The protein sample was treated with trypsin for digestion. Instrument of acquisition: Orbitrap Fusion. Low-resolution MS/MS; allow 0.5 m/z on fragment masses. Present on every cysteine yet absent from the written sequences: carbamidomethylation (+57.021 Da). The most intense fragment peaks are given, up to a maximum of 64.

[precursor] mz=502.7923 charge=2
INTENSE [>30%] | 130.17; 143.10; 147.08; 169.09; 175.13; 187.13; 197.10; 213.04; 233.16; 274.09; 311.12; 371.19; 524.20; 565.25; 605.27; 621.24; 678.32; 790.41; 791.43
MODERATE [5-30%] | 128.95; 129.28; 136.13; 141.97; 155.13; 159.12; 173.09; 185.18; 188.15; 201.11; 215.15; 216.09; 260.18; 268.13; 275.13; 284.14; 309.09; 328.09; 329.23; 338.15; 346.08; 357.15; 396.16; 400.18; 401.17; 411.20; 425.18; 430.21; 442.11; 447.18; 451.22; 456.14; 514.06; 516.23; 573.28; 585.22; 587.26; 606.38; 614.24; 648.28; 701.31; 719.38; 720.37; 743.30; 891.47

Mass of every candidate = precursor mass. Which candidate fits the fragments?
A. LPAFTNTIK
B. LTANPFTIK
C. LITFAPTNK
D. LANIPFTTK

Choice B, LTANPFTIK. b and y ions with a match: 3 for A, 9 for B, 3 for C and 4 for D.

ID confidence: 0.99
Labelled peaks: {"y1": 147.08, "a2": 187.13, "b2-18": 197.10, "b2": 215.15, "y2": 260.18, "b3-18": 268.13, "b4": 400.18, "y5": 605.27, "y5 iso1": 606.38, "y6": 719.38, "y7": 790.41, "y7 iso1": 791.43, "y8": 891.47}